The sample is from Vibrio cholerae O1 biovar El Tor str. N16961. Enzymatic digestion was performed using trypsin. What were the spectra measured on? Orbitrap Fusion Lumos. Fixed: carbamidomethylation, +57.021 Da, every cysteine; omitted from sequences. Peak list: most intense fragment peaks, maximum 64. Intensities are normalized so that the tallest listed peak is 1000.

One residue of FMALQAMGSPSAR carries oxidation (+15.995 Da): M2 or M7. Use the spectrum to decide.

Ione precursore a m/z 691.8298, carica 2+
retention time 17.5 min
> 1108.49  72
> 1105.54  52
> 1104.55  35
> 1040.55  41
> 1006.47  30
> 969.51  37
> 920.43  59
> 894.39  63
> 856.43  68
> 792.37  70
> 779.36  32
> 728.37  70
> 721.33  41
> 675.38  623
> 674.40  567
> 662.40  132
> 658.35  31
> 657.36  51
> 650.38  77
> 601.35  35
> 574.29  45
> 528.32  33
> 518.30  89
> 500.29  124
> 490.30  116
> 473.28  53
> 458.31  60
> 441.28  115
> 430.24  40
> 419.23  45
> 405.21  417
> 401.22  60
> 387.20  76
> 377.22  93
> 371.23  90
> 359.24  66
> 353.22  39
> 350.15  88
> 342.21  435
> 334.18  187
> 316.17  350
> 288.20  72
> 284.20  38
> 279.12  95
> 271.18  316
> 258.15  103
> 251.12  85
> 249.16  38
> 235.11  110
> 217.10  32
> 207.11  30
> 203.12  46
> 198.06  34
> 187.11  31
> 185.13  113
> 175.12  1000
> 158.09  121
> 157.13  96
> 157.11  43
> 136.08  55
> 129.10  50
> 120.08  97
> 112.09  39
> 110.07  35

The peptide is FMALQAM[+15.9949]GSPSAR; the site is M7. M7 accounts for b2 at 279.12, b3 at 350.15 and y8 at 792.37, which M2 cannot do.

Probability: 99%
Fragment assignments: 112.09: imm(R-NH3), 120.08: imm(F), 157.11: y1-H2O, 158.09: y1-NH3, 175.12: y1, 251.12: a2, 279.12: b2, 316.17: y3-NH3, 350.15: b3, 430.24: y4, 574.29: y6, 721.33: y7, 728.37: y8-CH4SO, 792.37: y8, 856.43: y9-CH4SO, 920.43: y9, 969.51: y10-CH4SO, 1040.55: y11-CH4SO, 1104.55: y11